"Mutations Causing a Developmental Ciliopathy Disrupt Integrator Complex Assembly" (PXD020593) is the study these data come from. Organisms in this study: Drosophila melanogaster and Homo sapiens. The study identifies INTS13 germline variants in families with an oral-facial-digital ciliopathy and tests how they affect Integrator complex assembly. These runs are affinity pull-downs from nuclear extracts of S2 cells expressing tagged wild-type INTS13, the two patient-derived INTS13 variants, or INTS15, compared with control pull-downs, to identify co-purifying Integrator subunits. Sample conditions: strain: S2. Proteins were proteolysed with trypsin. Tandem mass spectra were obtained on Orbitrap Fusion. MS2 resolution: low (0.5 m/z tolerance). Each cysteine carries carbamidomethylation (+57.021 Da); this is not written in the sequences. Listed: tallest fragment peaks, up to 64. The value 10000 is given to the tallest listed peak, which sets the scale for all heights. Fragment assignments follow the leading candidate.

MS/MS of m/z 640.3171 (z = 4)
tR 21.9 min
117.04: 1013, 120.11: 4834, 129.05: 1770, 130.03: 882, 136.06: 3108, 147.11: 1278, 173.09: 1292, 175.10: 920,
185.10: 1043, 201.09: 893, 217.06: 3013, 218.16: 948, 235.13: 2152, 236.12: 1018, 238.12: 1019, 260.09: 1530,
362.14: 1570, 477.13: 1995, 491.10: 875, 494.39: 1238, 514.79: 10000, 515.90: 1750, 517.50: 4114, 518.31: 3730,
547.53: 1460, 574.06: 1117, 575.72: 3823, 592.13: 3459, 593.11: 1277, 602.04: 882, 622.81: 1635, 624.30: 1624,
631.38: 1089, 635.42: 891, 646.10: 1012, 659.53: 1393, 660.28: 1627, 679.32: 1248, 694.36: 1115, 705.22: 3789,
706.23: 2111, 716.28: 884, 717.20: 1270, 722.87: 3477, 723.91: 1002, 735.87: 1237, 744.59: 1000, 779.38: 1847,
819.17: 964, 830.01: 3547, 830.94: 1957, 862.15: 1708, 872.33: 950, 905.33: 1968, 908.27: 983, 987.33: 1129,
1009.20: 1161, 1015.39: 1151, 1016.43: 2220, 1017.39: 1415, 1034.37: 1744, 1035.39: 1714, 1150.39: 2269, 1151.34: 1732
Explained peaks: y(1) 147.11, y(4) 362.14, y(5) 477.13, y(6) 592.13, y(7) 705.22, y(9) 905.33, y(23)+++ 830.01, b(9) 987.33, b(9)++ 494.39, b(10) 1150.39, b(10)++ 575.72, b(11)++ 624.30, y(10)-H2O 1034.37, b(13)-H2O++ 694.36, immonium F 120.11, immonium Y 136.06, y(6) 13C 593.11, y(7) 13C 706.23, b(10) 13C 1151.34
Candidate sequences:
#1 AVHVLHNSEYPASTFSIIDN[+0.9840]GTGK (probable)
PTMs: deamidation on N20
Theoretical neutral mass: 2557.2449 Da
Mass error: -2.2 ppm
Cleavages seen: 10 of 23
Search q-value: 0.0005
Neutral mass: 2557.239 Da
Order not fixed by the main ion series: V2-E9, A12-F15, S16-I17, G21-G23